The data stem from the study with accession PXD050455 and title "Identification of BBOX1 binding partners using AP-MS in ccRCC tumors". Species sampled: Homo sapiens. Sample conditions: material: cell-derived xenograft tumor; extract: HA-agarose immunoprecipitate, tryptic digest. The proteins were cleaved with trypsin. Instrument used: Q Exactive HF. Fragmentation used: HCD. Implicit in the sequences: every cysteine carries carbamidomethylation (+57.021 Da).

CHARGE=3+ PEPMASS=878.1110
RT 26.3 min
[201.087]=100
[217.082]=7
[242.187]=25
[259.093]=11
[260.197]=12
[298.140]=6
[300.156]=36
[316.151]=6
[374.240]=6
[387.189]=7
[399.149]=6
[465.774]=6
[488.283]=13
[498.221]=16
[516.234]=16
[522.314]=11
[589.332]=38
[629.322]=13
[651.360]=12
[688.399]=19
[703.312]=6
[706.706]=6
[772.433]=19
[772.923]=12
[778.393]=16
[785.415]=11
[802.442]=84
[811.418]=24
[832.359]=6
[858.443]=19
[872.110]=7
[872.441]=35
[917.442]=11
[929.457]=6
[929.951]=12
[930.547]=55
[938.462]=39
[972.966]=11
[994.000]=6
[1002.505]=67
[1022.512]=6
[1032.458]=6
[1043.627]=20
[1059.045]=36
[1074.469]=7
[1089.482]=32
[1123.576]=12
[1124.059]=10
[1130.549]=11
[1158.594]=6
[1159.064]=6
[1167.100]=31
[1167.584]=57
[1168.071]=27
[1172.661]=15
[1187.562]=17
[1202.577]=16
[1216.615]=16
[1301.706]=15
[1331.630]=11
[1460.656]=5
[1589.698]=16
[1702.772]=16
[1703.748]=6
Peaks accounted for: b2 (201.09) | int. SE (217.08) | y2-H2O (242.19) | int. EE (259.09) | y2 (260.20) | int. EVS-H2O (298.14) | b3 (300.16) | int. EVS (316.15) | y3 (374.24) | b4 (387.19) | y8²⁺ (465.77) | y4 (488.28) | b5-H2O (498.22) | b5 (516.23) | y9²⁺ (522.31) | y5 (589.33) | b6 (629.32) | y11²⁺ (651.36) | y6 (688.40) | y13²⁺ (772.43) | y20³⁺ (778.39) | y7-NH3 (785.42) | y7 (802.44) | y21³⁺ (811.42) | y15²⁺ (858.44) | precursor-H2O³⁺ (872.11) | precursor-NH3³⁺ (872.44) | b8 (917.44) | y16-H2O²⁺ (929.46) | y16-NH3²⁺ (929.95) | y8 (930.55) | y16²⁺ (938.46) | b17²⁺ (972.97) | y17-NH3²⁺ (994.00) | y17²⁺ (1002.51) | b18²⁺ (1022.51) | y9 (1043.63) | y18²⁺ (1059.05) | b10 (1089.48) | y19²⁺ (1123.58) | y20²⁺ (1167.10) | y10 (1172.66) | b11 (1202.58) | y21²⁺ (1216.62) | y11 (1301.71) | b12 (1331.63) | b13 (1460.66) | b14 (1589.70) | b15 (1702.77)
Putative IDs:
#1 AEVSELKCGDLEEELKNVTNNLK	99%
Formula: C110H186N30O42S; Monoisotopic mass: 2631.3062 Da; Precursor error: +1.9 ppm; Share of listed intensity explained: 85%; Bonds covered: 19 of 22; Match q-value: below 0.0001; Taxon: Homo sapiens